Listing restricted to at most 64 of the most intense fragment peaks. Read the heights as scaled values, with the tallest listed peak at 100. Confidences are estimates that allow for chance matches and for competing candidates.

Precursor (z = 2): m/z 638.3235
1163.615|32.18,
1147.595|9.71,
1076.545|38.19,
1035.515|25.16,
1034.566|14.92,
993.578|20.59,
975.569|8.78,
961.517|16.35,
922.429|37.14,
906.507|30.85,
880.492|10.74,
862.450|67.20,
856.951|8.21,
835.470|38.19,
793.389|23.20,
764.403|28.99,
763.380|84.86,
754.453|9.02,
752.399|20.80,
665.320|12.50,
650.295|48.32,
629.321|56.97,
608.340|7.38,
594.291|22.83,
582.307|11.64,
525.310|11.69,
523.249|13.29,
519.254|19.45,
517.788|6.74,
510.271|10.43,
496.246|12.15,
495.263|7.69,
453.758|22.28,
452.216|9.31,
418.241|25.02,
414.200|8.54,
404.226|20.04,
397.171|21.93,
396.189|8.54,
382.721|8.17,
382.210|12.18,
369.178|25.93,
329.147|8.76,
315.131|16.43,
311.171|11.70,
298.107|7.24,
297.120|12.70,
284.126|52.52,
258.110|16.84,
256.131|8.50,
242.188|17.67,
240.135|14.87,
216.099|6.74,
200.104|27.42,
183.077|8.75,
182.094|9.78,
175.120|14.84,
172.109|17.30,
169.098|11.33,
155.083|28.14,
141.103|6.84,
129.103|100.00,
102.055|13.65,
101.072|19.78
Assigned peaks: 101.072 a1, 172.109 a2, 175.120 y1, 182.094 b2-H2O, 183.077 b2-NH3, 200.104 b2, 297.120 b3-H2O, 298.107 b3-NH3, 315.131 b3, 396.189 b4-H2O, 397.171 b4-NH3, 404.226 y4, 414.200 b4, 495.263 b5-H2O, 496.246 b5-NH3, 519.254 y5, 608.340 b6-H2O, 629.321 precursor-H2O++, 650.295 y6, 763.380 y7, 862.450 y8, 961.517 y9, 1076.545 y10
Ranked matches:
* QADVVLMDTAGR - 0.99
Modifications: none
Calculated mass: 1274.6289 Da
Backbone bonds with an ion: 8 of 11
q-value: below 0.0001
Protein: Signal recognition particle receptor FtsY (ftsY, A0A8S0X0R1)
Protein's organism: Acididesulfobacillus acetoxydans
Observed mass: 1274.632 Da
Order not shown by the fragments: Q1-A2, T9-G11

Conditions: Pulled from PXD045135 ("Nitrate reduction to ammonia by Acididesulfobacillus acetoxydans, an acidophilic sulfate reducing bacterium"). This sample is of Acididesulfobacillus acetoxydans origin. Conditions of this sample: strain: DSM 29876; material: cells; medium: anoxic basal medium with glycerol and yeast extract; time: mid-exponential phase; treatment: sulfate as electron acceptor (20 mM sulfate). Enzyme: trypsin. The instrument in this experiment was Orbitrap Exploris 480; ions were fragmented by HCD.